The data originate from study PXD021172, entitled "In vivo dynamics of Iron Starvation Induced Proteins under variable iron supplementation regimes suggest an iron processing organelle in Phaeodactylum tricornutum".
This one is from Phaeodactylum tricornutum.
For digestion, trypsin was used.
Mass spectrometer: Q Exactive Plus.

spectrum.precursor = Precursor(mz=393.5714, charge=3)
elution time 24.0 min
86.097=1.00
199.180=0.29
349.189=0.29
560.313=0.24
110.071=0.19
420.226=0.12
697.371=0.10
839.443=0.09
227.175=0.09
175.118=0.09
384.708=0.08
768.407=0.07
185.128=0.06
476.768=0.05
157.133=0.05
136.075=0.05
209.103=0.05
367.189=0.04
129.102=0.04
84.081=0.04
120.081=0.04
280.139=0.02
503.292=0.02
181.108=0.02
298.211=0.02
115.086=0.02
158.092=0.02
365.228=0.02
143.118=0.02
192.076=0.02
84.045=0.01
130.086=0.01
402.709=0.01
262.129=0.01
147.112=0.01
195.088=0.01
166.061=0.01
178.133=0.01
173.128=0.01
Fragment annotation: 86.097 -> L/I immonium, 110.071 -> H immonium, 157.133 -> internal-IA-CO, 158.092 -> y(1)-NH3, 175.118 -> y(1), 181.108 -> internal-AH-CO, 185.128 -> internal-IA, 195.088 -> internal-HG, 199.180 -> a(2), 209.103 -> internal-AH, 227.175 -> b(2), 280.139 -> internal-AAH, 298.211 -> internal-LIA, 349.189 -> y(6)++, 384.708 -> y(7)++, 420.226 -> y(8)++, 476.768 -> y(9)++, 503.292 -> y(4), 560.313 -> y(5), 697.371 -> y(6), 768.407 -> y(7), 839.443 -> y(8)
Assignment: ILIAAHGNTLR
How sure: almost certain
Could also be: nothing close
Formula: C52H91N17O14
Precursor error: -0.7 ppm
Share of listed intensity explained: 89%
Backbone bonds with an ion: 7 of 10
Protein match: Phosphoglycerate mutase (PGAM_4, B7GEI2)
Protein positions: 228-238
Precursor neutral mass: 1177.692 Da